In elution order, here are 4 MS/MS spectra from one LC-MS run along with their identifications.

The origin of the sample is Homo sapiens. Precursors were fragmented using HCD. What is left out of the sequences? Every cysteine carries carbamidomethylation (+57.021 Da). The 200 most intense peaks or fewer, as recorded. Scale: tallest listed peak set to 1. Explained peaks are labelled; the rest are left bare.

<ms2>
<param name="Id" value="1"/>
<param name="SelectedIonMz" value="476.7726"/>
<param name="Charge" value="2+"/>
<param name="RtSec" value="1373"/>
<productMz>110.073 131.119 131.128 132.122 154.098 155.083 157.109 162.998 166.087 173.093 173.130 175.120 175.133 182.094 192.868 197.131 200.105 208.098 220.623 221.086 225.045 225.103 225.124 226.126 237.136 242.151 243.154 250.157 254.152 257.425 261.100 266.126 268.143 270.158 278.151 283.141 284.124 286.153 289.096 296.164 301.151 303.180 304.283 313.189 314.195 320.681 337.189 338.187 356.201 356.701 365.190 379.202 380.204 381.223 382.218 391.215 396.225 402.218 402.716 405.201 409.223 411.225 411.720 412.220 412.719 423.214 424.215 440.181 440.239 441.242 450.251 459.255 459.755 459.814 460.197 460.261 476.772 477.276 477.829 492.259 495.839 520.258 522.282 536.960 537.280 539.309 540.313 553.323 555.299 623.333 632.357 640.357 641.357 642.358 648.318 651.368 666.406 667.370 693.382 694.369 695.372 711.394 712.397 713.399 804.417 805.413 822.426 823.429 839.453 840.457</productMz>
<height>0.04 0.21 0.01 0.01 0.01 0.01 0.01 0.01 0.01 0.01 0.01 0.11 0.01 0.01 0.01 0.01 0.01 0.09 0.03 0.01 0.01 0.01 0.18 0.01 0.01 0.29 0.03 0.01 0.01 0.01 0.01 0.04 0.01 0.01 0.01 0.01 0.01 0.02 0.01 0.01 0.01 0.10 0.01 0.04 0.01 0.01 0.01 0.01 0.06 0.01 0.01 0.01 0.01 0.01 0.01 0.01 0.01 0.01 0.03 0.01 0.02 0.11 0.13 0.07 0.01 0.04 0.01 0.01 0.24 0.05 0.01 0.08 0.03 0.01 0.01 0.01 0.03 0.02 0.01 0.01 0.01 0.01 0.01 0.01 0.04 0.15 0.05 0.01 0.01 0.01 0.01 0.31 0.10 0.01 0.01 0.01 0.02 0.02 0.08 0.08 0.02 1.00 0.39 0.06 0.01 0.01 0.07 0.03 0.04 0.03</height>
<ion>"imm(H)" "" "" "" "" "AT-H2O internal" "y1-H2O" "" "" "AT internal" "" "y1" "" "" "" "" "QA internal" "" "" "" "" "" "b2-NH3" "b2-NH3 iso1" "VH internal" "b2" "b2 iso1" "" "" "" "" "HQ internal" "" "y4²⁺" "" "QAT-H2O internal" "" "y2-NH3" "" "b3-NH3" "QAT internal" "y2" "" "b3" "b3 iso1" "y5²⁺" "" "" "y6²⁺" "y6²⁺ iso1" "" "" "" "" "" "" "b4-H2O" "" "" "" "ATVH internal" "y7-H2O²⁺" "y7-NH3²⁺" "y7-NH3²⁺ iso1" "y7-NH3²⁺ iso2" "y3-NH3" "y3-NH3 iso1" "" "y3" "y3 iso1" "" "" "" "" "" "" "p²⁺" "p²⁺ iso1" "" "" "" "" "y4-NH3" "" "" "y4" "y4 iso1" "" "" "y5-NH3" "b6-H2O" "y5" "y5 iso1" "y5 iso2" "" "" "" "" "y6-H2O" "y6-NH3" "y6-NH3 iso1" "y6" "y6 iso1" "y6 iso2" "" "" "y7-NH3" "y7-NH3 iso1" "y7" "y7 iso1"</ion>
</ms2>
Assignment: LQATVHQR (confidence 0.99)
Formula: C40H69N15O12
Theoretical neutral mass: 951.5250 Da
From protein: Vimentin-type intermediate filament-associated coiled-coil protein (VMAC, Q2NL98)
Observed mass: 951.531 Da

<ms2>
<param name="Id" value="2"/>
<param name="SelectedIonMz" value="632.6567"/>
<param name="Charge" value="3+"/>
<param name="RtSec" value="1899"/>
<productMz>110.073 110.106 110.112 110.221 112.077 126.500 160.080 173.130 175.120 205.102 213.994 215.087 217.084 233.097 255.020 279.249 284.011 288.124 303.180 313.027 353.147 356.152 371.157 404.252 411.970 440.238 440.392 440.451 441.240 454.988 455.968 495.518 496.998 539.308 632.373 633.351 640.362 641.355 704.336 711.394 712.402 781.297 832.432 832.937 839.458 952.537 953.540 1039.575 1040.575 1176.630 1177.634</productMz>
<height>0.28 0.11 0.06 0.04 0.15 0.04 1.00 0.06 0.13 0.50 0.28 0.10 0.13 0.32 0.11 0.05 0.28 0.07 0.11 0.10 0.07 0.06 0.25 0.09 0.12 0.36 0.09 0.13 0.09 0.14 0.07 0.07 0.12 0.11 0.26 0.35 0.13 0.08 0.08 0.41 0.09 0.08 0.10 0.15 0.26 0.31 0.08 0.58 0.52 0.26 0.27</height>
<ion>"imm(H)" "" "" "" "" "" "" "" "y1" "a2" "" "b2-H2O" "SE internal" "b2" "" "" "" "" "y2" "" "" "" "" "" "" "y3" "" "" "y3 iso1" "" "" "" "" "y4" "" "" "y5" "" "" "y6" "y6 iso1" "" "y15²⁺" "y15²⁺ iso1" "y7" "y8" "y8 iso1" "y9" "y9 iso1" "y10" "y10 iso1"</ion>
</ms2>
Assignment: MTSEATVHSLQATVHQR (confidence 0.99)
Formula: C78H130N26O27S
Theoretical neutral mass: 1894.9319 Da
From protein: Vimentin-type intermediate filament-associated coiled-coil protein (VMAC, Q2NL98)
Observed mass: 1894.948 Da

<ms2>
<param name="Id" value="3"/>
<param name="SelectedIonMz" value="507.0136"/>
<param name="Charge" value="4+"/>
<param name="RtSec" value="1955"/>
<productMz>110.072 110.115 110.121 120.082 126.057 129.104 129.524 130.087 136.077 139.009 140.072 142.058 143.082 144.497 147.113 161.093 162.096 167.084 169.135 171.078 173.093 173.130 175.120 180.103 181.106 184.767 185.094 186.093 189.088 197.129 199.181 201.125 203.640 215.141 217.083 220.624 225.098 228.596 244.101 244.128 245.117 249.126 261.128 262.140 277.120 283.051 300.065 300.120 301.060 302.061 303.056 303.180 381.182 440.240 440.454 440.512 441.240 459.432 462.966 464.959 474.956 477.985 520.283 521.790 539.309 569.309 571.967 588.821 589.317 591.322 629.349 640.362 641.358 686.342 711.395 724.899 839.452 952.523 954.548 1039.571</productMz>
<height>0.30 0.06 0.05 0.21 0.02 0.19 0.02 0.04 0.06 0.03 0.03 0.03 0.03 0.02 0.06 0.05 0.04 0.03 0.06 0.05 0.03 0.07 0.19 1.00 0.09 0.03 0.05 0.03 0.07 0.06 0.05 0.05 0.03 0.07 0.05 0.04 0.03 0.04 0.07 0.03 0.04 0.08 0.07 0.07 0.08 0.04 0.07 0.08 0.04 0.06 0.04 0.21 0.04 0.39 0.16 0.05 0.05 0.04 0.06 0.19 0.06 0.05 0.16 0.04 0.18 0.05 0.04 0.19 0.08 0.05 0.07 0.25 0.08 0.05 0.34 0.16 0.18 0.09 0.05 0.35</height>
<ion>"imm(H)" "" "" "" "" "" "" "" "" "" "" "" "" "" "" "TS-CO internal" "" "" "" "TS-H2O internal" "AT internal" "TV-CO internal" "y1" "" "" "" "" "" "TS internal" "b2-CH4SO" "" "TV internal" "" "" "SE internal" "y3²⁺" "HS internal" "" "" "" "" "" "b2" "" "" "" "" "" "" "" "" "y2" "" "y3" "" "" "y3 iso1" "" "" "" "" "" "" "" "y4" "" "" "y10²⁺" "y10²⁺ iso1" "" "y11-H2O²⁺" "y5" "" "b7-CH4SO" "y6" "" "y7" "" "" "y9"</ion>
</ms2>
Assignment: LM(ox)TSEATVHSLQATVHQR (confidence 0.99)
Formula: C84H141N27O29S
Theoretical neutral mass: 2024.0109 Da
From protein: Vimentin-type intermediate filament-associated coiled-coil protein (VMAC, Q2NL98)
Observed mass: 2024.025 Da

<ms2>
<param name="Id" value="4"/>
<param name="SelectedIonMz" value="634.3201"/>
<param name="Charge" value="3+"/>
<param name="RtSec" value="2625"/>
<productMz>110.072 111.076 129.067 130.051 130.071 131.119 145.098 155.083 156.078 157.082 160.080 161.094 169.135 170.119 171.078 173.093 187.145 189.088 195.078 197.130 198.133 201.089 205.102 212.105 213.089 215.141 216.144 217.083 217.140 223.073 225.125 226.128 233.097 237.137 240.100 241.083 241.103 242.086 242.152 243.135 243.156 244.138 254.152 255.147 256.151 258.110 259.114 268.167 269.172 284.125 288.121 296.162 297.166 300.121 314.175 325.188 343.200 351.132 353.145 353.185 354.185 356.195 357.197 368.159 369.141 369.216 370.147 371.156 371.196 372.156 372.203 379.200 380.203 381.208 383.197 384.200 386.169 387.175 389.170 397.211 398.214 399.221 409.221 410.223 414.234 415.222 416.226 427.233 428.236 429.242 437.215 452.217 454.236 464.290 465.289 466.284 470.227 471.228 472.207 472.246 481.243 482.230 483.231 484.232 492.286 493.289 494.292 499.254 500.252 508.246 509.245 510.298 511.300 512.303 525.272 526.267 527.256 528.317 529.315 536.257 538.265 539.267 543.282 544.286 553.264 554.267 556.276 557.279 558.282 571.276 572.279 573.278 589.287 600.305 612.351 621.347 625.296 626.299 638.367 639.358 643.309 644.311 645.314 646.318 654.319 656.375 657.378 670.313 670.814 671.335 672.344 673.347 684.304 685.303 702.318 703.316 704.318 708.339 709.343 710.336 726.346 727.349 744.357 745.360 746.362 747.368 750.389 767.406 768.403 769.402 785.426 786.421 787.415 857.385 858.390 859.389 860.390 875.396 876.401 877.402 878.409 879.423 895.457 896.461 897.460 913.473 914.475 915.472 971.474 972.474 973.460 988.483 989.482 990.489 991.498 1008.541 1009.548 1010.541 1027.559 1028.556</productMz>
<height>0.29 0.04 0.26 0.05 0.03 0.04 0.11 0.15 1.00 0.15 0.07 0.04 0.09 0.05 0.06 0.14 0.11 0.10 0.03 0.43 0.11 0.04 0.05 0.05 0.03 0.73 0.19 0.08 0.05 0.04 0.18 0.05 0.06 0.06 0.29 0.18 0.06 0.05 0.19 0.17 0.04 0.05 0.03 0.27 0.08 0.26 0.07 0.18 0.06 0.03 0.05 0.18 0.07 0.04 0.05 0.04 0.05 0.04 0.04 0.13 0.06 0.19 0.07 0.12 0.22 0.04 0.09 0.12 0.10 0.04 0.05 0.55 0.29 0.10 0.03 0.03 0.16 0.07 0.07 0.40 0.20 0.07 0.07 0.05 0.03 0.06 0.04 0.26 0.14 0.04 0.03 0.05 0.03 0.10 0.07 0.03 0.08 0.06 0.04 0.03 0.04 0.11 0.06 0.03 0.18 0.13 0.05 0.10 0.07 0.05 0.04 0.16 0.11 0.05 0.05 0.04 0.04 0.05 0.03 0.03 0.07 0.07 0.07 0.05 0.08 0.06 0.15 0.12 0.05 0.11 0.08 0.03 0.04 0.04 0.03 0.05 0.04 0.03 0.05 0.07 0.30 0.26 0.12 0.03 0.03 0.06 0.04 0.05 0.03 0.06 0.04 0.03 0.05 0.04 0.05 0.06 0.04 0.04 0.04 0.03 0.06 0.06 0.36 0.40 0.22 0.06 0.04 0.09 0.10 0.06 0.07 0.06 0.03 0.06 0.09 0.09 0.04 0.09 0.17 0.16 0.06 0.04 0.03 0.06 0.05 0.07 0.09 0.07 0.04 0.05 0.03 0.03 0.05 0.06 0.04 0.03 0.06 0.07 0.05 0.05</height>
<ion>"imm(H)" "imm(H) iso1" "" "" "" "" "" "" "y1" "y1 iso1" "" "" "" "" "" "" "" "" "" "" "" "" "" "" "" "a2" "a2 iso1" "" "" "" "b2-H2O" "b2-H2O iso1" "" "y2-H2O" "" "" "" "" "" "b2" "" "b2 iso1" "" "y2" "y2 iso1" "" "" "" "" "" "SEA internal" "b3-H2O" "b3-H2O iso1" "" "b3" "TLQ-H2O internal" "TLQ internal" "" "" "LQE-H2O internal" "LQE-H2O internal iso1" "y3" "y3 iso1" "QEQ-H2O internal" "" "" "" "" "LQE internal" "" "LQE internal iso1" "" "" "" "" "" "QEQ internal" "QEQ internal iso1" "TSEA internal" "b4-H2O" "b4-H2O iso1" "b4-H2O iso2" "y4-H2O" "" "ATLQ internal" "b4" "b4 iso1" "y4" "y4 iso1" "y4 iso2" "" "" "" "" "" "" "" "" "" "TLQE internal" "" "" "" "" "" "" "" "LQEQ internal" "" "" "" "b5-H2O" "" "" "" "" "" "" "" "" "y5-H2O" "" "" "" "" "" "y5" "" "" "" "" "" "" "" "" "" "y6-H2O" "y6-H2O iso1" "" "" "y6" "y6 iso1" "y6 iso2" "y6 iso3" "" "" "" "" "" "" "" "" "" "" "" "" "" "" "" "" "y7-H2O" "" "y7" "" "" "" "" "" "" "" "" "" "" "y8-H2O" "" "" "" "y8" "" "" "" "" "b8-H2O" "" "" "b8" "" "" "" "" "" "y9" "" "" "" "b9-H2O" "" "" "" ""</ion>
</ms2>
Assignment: EIATLQEQLMTSEATVH (confidence 0.99)
Formula: C80H133N21O30S
Theoretical neutral mass: 1899.9248 Da
From protein: Vimentin-type intermediate filament-associated coiled-coil protein (VMAC, Q2NL98)
Observed mass: 1899.938 Da